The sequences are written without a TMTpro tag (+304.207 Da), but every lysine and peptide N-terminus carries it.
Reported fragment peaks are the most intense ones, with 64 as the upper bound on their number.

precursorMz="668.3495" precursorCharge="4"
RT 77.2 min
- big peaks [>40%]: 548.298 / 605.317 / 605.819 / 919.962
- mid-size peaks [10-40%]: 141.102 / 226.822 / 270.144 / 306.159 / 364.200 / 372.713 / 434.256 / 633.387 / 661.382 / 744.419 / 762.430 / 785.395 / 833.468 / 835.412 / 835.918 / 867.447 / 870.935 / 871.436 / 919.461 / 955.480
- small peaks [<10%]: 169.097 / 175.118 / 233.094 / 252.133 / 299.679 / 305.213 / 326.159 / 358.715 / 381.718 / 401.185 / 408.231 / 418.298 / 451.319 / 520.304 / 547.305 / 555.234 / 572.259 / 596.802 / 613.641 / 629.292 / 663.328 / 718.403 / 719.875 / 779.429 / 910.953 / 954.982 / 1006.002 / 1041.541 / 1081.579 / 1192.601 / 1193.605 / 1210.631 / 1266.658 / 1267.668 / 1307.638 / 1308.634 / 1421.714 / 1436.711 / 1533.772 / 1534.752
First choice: Q(+0.98)NLTAPATMIDWRPVVHEMR (0.90)
Modifications: deamidation on Q1
Calculated monoisotopic mass: 2669.3743 Da
Intensity explained: 60%
Observed mass: 2669.369 Da
Assignments: AP-CO internal 141.102; AP internal 169.097; y1 175.118; TM internal 233.094; TAP-H2O internal 252.133; TAP internal 270.144; whole tag 305.213; y2 306.159; PATM internal 401.185; b1 434.256; a2 520.304; b2 548.298; y4-NH3 555.234; y4 572.259; y9-NH3^2+ 596.802; y9^2+ 605.317; y9^2+ isotope 605.819; PATMID internal 629.292; a3 633.387; b3 661.382; b4-H2O 744.419; b4 762.430; b5 833.468; y13^2+ 835.412; y7 867.447; y14^2+ 870.935; y15-NH3^2+ 910.953; y15^2+ 919.461; y16^2+ 954.982; y9-NH3 1192.601; y9-NH3 isotope 1193.605; y10-NH3 1307.638; y10-NH3 isotope 1308.634

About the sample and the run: Proteins were proteolysed with trypsin. Instrument of acquisition: Orbitrap Fusion Lumos.